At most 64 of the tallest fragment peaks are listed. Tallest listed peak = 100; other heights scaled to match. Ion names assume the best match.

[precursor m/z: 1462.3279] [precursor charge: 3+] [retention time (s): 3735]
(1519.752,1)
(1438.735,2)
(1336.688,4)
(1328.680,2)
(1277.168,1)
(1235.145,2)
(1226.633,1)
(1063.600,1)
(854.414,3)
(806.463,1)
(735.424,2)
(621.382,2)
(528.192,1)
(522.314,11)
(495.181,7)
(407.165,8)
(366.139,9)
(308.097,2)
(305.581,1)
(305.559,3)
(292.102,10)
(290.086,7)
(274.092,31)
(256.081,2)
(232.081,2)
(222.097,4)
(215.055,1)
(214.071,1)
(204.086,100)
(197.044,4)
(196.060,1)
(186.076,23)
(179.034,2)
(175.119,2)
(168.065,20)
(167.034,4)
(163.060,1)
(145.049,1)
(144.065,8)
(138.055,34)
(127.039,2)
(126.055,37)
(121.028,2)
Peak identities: 175.119 (y(1) +R) | 522.314 (y(4) +PHL) | 621.382 (y(5) +V) | 735.424 (y(6) +N) | 806.463 (y(7) +A) | 1063.600 (y(10) +GSL) | 138.055 (oxonium HexNAc fragment) | 144.065 (oxonium HexNAc fragment) | 168.065 (oxonium HexNAc-2H2O) | 186.076 (oxonium HexNAc-H2O) | 204.086 (oxonium HexNAc) | 366.139 (oxonium HexHexNAc) | 528.192 (oxonium Hex2HexNAc) | 1235.145 (Y0++) | 1336.688 (Y1++)
Plausible peptides:
* LGLSFNSITVMENGSLANVPHLR with an N-glycan of about 1915 Da, composition not settled, taking the precursor as the M+1 isotope peak, 90%

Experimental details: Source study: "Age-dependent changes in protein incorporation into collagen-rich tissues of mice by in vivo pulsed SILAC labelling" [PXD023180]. The sample comes from Mus musculus. Sample details: treatment: pulsed SILAC heavy lysine diet. The proteins had been digested by trypsin. Fragmentation method: HCD.